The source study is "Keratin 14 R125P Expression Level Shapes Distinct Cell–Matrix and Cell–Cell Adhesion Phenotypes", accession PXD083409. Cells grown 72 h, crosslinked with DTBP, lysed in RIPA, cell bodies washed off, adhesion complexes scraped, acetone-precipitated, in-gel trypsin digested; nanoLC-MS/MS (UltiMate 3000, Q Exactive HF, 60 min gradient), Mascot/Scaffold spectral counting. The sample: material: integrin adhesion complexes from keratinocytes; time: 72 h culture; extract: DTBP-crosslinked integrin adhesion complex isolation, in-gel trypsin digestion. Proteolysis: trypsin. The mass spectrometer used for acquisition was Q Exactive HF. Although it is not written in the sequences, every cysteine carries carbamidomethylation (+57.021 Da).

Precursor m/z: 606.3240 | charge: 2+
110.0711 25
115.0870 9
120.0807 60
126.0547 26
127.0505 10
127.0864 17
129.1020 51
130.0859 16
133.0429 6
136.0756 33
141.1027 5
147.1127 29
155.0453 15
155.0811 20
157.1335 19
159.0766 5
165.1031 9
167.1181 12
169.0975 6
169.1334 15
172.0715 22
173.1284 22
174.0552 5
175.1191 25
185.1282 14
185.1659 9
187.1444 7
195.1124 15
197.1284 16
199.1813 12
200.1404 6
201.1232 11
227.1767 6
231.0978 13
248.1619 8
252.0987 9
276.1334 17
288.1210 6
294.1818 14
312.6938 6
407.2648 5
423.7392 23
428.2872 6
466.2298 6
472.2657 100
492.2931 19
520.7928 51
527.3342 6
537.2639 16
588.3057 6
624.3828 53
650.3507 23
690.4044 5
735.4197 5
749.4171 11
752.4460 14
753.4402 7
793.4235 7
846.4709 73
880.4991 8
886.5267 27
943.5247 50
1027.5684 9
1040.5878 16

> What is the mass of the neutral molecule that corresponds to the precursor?
1210.633 Da, found by subtracting 1.00728 from the m/z and multiplying the difference by 2.

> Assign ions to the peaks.
- 147.1127: y1 +K
- 248.1619: y2 +T
- 466.2298: y3 +W[Dioxidation]
- 537.2639: y4 +A
- 650.3507: y5 +I
- 749.4171: y6 +V
- 846.4709: y7 +P
- 423.7392: y7²⁺
- 943.5247: y8 +P
- 472.2657: y8²⁺
- 520.7928: y9²⁺ +P
- 172.0715: b2 +GN
- 129.1020: y1-H2O
- 130.0859: y1-NH3
- 155.0453: b2-NH3
- 252.0987: b3-NH3
- 294.1818: internal-PPV
- 407.2648: internal-PPVI

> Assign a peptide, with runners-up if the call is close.
GNPPPVIAW[Dioxidation]TK - 0.90